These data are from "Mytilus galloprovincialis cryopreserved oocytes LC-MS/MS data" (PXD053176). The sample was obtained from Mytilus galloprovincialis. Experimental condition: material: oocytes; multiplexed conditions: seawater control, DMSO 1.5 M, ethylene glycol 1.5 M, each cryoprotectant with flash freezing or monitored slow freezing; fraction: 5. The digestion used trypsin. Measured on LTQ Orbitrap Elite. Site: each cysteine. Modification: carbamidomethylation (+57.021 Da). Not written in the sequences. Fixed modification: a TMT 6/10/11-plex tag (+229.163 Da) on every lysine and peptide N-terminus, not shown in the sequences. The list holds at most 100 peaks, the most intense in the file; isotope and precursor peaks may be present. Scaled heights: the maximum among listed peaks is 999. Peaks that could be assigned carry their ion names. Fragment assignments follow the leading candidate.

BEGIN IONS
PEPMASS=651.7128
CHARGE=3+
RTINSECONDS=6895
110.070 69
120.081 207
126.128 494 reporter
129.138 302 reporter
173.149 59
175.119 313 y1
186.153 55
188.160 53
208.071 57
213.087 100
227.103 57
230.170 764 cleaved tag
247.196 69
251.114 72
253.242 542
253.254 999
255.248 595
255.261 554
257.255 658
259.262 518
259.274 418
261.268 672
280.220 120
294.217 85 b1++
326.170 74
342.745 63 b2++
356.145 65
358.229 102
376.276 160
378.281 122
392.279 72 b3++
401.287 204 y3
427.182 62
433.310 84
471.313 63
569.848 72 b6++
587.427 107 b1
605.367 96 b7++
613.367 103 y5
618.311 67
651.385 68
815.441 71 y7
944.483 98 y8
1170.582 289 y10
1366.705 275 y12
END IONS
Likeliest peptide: KPVPEEAMPDLIR
Conf.: very strong, 99%
Chemical formula: C82[13C]8H151N19[15N]2O24S
Monoisotopic mass: 1952.1171 Da
Precursor mass error: -0.3 ppm
Matched intensity: 34%
Bond coverage: 9 of 12
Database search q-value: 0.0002
From protein: Chromatin assembly factor 1 subunit A (MGAL_10B052492, A0A8B6HRA7)
Protein positions: 241-253
Protein's organism: Mytilus galloprovincialis
Precursor neutral mass: 1952.117 Da
Order not shown by the fragments: P4-E5, P9-D10